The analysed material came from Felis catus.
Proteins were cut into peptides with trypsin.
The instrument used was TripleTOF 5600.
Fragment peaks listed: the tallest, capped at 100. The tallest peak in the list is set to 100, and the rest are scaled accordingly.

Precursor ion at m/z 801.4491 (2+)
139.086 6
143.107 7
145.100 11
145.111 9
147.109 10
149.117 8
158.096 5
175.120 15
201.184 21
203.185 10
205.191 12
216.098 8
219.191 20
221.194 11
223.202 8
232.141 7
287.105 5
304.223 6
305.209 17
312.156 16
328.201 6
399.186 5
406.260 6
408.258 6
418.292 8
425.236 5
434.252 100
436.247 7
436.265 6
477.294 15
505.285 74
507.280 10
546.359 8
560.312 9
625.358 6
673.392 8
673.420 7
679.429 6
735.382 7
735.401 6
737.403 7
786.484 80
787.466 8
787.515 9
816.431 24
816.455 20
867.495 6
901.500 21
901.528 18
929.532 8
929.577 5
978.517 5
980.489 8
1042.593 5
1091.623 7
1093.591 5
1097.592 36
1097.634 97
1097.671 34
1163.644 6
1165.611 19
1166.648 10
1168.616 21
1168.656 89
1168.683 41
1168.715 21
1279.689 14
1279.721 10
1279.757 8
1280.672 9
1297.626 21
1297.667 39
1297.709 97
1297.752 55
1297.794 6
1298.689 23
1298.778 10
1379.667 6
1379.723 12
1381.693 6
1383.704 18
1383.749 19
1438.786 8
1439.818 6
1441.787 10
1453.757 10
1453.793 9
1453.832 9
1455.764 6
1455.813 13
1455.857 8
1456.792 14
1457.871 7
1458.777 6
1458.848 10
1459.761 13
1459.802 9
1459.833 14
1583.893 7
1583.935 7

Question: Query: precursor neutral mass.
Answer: In daltons, 1600.884, from (m/z − 1.00728) × 2.

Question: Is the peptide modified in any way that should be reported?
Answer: Yes. Reportable: an iTRAQ 8-plex tag on the N-terminus.

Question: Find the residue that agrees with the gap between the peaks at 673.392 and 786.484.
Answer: The observed gap, 113.092, agrees with the residue mass of leucine or isoleucine (L/I), 113.084.

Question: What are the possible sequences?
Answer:
1) [iTRAQ8plex]-EAPVDLLSQIGR (confident)

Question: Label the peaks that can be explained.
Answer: y(1) = 175.120 | y(2) = 232.141 | intact tag = 305.209 | int. PVD = 312.156 | y(3)-NH3 = 328.201 | a(1) = 406.260 | int. PVDL = 425.236 | b(1) = 434.252 | a(2) = 477.294 | b(2) = 505.285 | y(5) = 560.312 | y(6) = 673.392 | y(7) = 786.484 | b(5) = 816.431 | y(8) = 901.500 | a(6) = 901.528 | b(6) = 929.532 | b(7) = 1042.593 | y(10) = 1097.634 | y(11) = 1168.656

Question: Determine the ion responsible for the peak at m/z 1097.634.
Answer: What appears at m/z 1097.634 is y(10), namely the last 10 residues (PVDLLSQIGR), charge 1+.

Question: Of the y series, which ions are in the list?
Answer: y1, y2, y5, y6, y7, y8, y10 and y11.

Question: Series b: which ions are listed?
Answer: b1, b2, b5, b6 and b7.

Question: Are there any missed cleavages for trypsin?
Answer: No, none.